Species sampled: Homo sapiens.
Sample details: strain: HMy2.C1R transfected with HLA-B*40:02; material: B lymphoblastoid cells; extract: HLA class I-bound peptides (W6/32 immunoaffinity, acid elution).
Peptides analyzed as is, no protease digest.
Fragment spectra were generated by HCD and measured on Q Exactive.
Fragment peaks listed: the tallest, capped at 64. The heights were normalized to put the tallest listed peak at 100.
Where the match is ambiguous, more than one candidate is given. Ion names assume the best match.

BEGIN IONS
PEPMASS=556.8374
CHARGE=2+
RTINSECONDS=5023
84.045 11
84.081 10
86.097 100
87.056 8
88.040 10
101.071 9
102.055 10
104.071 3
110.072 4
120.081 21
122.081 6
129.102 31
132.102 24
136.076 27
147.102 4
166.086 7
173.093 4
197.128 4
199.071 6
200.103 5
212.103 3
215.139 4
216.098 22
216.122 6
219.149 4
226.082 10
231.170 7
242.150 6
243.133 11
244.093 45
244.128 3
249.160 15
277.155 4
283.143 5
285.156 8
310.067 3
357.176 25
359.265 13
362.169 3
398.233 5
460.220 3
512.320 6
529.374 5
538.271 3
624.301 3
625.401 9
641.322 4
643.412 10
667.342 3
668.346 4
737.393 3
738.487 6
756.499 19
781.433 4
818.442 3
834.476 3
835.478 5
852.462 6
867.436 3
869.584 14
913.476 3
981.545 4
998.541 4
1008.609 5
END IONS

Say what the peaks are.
{"y1": 132.10, "y2": 231.17, "y3": 359.27, "y5": 529.37, "y6": 643.41, "y7": 756.50, "y8": 869.58, "b2": 244.09, "b3": 357.18, "b6": 641.32, "b2-H2O": 226.08, "b6-NH3": 624.30, "a1": 87.06, "a2": 216.10, "int(EI-CO)": 215.14, "int(EI)": 243.13, "int(LNG)": 285.16, "Imm-E-H2O": 84.05, "Imm-K-NH3": 84.08, "Imm-L/I": 86.10, "Imm-E": 102.06}

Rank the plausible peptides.
NEILNGIKVL
Confidence in the match: 0.99
Runners-up: none

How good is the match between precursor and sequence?
From the calculated m/z, 556.8373, an error of +0.1 ppm follows.

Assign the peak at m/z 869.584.
The signal at m/z 869.584 is annotated y8: the last 8 residues (ILNGIKVL), charge 1+.

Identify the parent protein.
Multidrug resistance-associated protein 1 (ABCC1, P33527), residues 506 to 515.

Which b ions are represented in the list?
b2, b3 and b6.